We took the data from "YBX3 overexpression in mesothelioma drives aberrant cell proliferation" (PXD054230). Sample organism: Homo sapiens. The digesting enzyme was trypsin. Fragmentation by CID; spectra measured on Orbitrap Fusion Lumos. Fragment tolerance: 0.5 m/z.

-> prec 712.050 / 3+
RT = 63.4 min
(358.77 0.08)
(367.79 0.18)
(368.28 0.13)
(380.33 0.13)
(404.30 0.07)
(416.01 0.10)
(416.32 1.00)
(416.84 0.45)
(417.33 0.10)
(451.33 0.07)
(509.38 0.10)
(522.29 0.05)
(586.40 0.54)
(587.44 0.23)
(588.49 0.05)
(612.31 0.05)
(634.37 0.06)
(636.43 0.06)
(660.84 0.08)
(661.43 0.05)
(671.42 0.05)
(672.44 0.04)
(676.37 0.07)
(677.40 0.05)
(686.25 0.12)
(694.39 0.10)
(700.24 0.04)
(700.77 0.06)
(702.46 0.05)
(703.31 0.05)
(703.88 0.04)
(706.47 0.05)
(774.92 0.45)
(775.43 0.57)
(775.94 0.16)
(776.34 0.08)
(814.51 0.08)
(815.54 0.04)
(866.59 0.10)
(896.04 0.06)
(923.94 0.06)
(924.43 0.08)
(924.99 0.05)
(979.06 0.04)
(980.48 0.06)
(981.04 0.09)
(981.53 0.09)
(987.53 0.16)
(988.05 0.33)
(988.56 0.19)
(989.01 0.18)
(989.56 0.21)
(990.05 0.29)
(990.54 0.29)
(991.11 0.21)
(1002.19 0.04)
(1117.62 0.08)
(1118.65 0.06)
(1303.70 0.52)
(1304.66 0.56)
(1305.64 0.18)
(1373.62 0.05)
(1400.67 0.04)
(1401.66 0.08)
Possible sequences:
- [TMTpro]-VVGRN[Deamidated]GESSELDLQGIR - 98%
Monoisotopic mass: 2133.1351 Da
From protein: Protein canopy homolog 2 (CNPY2, Q9Y2B0)
Order not shown by the fragments: V2-R4, G6-E7, S8-E10, L11-D12, L13-G15
Ion assignments: 358.77 b4++; 404.30 b1; 416.32 b5++; 509.38 b7++; 586.40 y5; 587.44 y5 iso1; 660.84 b10++; 774.92 b12++; 923.94 b15++; 980.48 b16++; 989.56 a7; 1117.62 y10; 1118.65 y10 iso1; 1303.70 y12; 1400.67 y13-H2O; 1401.66 y13-NH3